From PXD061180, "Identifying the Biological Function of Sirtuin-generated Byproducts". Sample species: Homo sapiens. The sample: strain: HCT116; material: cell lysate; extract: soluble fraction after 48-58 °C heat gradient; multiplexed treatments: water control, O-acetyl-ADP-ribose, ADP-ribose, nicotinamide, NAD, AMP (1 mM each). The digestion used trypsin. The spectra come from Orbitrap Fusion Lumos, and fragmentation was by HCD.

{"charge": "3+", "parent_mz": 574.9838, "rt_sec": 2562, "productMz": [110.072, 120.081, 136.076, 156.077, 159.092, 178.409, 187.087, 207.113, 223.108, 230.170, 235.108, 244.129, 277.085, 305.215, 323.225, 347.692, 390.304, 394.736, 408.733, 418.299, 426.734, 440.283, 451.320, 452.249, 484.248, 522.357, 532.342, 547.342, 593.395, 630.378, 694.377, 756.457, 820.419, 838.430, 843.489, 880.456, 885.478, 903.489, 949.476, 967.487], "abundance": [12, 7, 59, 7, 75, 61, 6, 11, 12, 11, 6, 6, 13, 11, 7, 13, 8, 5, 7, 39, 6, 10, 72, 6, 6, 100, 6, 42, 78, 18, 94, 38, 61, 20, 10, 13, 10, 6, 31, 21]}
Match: [TMTpro]-IEM[Oxidation]WSYAAK[TMTpro]
P(correct): 99%
Mods: a TMTpro tag on the N-terminus, oxidation on M3 and a TMTpro tag on K9
Theoretical neutral mass: 1721.9308 Da
Mass error: -0.7 ppm
Cleavages seen: 8 of 8
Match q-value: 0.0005
Source protein: Golgi apparatus protein 1 (GLG1, Q92896)
Residues: 1116-1124
Precursor neutral mass: 1721.930 Da
Stretches of unproven order: none
Matched peaks:
imm Y 136.076
imm W 159.092
int(YA-CO) 207.113
int(YA) 235.108
int(EM[Oxidation]) 277.085
tag ion 305.215
a1 390.304
b1 418.299
y1 451.320
y2 522.357
b2 547.342
y3 593.395
b3-CH4SO 630.378
b3 694.377
y4 756.457
y5 843.489
b4 880.456
b5-CH4SO 903.489
b5-H2O 949.476
b5 967.487